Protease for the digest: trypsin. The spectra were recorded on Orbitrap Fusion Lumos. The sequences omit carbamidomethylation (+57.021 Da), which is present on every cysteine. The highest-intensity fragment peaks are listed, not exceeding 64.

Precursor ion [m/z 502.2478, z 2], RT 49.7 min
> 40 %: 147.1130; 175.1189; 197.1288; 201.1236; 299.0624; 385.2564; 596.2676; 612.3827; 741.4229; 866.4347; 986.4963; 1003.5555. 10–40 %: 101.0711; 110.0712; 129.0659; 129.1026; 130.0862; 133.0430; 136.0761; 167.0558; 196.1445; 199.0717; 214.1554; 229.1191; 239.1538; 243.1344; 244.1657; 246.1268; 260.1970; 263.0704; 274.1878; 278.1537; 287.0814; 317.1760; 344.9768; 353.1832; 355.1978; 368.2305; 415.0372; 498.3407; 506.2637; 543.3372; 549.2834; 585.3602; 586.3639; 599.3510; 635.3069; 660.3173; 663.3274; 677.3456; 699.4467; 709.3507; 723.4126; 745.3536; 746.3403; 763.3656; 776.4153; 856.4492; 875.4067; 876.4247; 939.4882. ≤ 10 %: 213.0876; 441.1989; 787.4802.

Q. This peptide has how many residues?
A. 8 residues long.

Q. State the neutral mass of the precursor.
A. First m/z − 1.00728, then × 2: 1002.481 Da.

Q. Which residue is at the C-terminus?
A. Arginine, i.e. R.

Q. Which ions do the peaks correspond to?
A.
y1: 175.1189
y3: 385.2564
y4: 498.3407
y5: 612.3827
y6: 741.4229
y7: 856.4492
b2: 263.0704
y3-17: 368.2305
y6-18: 723.4126
b2-64: 199.0717

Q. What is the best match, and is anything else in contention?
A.
* M(ox)DENLPIR	99%

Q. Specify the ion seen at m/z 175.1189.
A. At m/z 175.1189 the ion is y1, which denotes the last residue (R), charge 1+.

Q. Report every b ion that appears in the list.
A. b2.

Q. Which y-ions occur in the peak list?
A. y1, y3, y4, y5, y6 and y7.

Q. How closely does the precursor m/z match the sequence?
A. That is an error of +0.6 ppm, since the calculated m/z is 502.2475.